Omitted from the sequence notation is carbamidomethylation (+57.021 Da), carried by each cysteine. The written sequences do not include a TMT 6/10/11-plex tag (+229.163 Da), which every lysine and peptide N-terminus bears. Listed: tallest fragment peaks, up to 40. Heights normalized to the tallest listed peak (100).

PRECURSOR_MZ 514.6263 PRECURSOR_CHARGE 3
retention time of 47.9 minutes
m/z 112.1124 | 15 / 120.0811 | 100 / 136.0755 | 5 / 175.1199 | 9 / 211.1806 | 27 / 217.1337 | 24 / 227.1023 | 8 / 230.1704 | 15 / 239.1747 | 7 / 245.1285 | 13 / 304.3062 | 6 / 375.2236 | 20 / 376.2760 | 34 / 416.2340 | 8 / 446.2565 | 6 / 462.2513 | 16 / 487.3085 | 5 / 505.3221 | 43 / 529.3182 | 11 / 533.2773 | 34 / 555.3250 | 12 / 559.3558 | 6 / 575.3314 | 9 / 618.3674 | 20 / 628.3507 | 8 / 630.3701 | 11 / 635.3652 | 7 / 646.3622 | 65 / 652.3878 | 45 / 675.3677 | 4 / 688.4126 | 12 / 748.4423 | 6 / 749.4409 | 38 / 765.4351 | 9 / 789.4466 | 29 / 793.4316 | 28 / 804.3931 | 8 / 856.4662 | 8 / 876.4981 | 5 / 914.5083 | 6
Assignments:
120.0811,immonium F
646.3622,b4
652.3878,y3
505.3221,y2
749.4409,y4
533.2773,b3
376.2760,y1
793.4316,b5
217.1337,FP-CO internal
618.3674,a4
375.2236,y4++
230.1704,intact tag
245.1285,FP internal
765.4351,a5
628.3507,b4-H2O
635.3652,y3-NH3
487.3085,y2-H2O
Leading candidate: DTSLFPFEK
Estimated probability: 0.99
Competing matches: nothing close
Monoisotopic mass: 1540.8543 Da
Cleavages seen: 6 of 8
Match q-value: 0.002
Neutral mass: 1540.857 Da

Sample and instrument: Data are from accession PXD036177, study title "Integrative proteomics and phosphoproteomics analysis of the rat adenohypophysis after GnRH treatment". Sample origin: Rattus norvegicus. Conditions of this sample: material: adenohypophysis; multiplexed conditions: negative control and GnRH (gonadorelin) treated. Proteolysis: trypsin. Spectra were acquired by HCD fragmentation; the instrument was Q Exactive HF.